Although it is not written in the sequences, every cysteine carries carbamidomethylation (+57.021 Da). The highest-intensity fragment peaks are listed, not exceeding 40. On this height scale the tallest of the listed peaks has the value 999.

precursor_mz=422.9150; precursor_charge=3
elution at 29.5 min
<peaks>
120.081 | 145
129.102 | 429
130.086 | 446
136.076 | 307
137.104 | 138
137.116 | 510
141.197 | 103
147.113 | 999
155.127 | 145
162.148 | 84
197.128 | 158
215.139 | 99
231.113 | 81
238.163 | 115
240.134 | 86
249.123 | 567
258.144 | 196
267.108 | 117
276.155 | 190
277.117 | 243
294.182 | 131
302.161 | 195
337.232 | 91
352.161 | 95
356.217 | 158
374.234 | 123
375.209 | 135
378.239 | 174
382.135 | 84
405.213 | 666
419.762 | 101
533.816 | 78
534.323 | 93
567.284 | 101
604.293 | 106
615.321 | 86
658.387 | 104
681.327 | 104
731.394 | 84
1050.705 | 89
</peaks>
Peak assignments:
- y1, 155.127
- y2, 302.161
- y5, 615.321
- b2++, 137.116
- y2-CH4SO, 238.163
- y3-CH4SO, 337.232
Leading candidate: K[Label:13C(6)15N(2)]K[Label:13C(6)15N(2)]IEHDVVM[Oxidation]K[Label:13C(6)15N(2)] - 0.45
Precursor neutral mass: 1265.723 Da

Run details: Species sampled: Homo sapiens. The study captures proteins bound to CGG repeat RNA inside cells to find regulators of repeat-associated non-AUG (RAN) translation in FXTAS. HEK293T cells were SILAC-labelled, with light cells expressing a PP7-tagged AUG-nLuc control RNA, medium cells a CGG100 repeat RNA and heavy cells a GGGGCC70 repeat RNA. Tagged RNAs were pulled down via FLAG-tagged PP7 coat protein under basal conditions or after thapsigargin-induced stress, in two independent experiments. Proteolysis: trypsin. The measurements used Orbitrap Fusion as the mass spectrometer and HCD for fragmentation.